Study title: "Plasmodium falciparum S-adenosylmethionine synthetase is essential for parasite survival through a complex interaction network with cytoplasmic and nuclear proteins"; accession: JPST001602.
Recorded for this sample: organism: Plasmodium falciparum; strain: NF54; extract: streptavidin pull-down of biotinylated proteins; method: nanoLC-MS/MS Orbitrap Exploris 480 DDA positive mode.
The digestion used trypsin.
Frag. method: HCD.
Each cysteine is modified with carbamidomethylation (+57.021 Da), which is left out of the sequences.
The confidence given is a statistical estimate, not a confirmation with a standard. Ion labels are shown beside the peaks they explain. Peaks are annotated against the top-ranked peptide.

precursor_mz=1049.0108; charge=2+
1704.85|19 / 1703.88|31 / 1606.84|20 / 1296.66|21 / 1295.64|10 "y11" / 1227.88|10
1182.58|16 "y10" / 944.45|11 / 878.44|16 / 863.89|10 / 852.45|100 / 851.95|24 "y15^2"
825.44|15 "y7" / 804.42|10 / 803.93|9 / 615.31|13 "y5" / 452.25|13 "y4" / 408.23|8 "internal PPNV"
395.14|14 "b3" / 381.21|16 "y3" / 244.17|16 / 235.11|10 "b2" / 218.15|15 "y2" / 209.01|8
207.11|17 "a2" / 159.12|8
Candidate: AYCPPNVIENNPIYAYAK - high
Precursor error: +1.6 ppm; Explained intensity: 37%; Bond coverage: 9 of 17; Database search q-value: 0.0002; Measured neutral mass: 2096.007 Da; Residues the ladder does not order: A1-Y2, P4-V7, E9-N11, P12-I13, A17-K18